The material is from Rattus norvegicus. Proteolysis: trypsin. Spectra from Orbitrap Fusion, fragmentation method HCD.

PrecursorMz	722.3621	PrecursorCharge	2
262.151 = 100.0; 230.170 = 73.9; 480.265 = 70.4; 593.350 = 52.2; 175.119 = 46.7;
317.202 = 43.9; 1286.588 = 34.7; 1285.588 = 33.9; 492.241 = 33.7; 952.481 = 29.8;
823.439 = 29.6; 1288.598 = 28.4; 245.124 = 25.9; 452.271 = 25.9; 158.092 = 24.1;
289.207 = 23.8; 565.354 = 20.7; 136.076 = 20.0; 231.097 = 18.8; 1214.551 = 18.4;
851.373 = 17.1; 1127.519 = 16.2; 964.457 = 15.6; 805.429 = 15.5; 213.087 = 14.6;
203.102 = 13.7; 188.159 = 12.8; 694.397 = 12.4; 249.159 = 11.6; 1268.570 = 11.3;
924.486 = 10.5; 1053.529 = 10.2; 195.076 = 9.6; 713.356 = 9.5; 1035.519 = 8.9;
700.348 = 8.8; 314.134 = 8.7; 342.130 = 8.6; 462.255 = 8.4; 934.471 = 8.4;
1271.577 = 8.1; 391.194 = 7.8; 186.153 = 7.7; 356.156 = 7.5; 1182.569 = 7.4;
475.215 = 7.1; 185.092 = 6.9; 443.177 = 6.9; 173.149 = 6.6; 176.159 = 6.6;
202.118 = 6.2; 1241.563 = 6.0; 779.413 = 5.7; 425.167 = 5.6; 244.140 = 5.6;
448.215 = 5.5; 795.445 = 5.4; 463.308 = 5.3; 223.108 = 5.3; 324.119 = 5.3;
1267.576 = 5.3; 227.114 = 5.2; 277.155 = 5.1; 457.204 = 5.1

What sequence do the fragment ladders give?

The precursor ion at m/z 722.3621 carries charge 2+, so its neutral mass is 1442.710 Da.

Beginning at water plus a proton (19.018), read the y ions from the C-terminus:
y1 175.119: +156.101 = R
y2 262.151: +87.032 = S
y3 391.194: +129.043 = E
y4 492.241: +101.047 = T
y 851.373: +359.132 = an unresolved gap
y 964.457: +113.084 = L/I
y 1127.519: +163.062 = Y
Last y ion to MH+: 316.20 = S with the terminal +229.16

Starting from a proton (1.007), the b series reads from the N-terminus:
b1 317.202: +316.195 = S with the terminal +229.16
b2 480.265: +163.063 = Y
b3 593.350: +113.085 = L/I
b5 823.439: +230.089 = possibly E + T, or M + V (order not shown)
b6 952.481: +129.042 = E
b7 1053.529: +101.048 = T
b8 1182.569: +129.040 = E
Delta mass, final b ion to full peptide (MH+ minus water): 243.14 = possibly R + S (order not shown)

The steps fix [+229.1629]-SYL<230.089>ETESR, where a mass stands for residues that they leave open. L = Leu or Ile.

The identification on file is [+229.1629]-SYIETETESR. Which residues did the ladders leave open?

The gap of 230.089 is ET, calculated 230.090.
The peptide's calculated mass is 1442.709 Da.

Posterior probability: 98%
Interpreted peaks: 136.076 -> immonium Y; 158.092 -> y1-NH3; 175.119 -> y1; 203.102 -> internal ET-CO; 213.087 -> internal ET-H2O; 230.170 -> cleaved tag; 231.097 -> internal ET; 244.140 -> y2-H2O; 245.124 -> y2-NH3; 249.159 -> internal YI-CO; 262.151 -> y2; 277.155 -> internal YI; 289.207 -> a1; 317.202 -> b1; 391.194 -> y3; 452.271 -> a2; 462.255 -> b2-H2O; 475.215 -> y4-NH3; 480.265 -> b2; 492.241 -> y4; 565.354 -> a3; 593.350 -> b3; 713.356 -> precursor-H2O^2+; 795.445 -> a5; 805.429 -> b5-H2O; 823.439 -> b5; 851.373 -> y7; 924.486 -> a6; 934.471 -> b6-H2O; 952.481 -> b6; 964.457 -> y8; 1035.519 -> b7-H2O; 1053.529 -> b7; 1127.519 -> y9; 1182.569 -> b8